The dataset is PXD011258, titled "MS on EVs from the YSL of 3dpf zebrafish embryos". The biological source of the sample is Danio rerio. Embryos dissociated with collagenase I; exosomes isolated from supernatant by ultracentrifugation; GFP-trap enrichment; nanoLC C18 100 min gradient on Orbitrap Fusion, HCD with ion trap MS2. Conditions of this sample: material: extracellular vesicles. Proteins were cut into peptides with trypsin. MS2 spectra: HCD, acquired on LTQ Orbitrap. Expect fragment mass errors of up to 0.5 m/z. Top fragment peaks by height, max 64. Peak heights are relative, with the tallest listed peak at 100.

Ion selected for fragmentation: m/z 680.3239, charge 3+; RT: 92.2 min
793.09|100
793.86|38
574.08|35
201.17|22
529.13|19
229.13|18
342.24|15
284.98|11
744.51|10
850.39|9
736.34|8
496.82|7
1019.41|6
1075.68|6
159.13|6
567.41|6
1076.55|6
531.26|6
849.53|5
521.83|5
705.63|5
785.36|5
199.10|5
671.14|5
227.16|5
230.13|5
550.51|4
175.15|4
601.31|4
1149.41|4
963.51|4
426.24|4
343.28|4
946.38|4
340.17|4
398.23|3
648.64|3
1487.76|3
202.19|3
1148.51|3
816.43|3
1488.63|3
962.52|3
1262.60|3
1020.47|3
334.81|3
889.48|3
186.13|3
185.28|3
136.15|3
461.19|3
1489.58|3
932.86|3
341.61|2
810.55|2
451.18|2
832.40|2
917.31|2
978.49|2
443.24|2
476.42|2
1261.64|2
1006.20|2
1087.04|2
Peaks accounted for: 175.15 y1 +R; 601.31 y4 +C(+57.02)HE; 1019.41 y8; 1148.51 y9 +E; 1261.64 y10 +I; 1487.76 y12 +PE; 744.51 y12²⁺; 793.09 y13²⁺ +P; 529.13 y13³⁺; 849.53 y14²⁺ +I; 962.52 y16²⁺ +II; 229.13 b2 +DI; 342.24 b3 +I; 932.86 b16²⁺; 567.41 b10-H2O²⁺; 201.17 a2; 1488.63 y12+i
Top hit: DIIIPPEIEMDATC(+57.02)HER - 99%
Modifications: carbamidomethylation on C14
Molecular formula: C86H139N23O30S2
Calculated monoisotopic mass: 2037.9500 Da
Matched intensity: 47%
Bonds covered: 10 of 16
Species: Danio rerio
Neutral mass: 2037.950 Da
Residues whose order the peaks leave open: P6-E7, M10-T13, C14-E16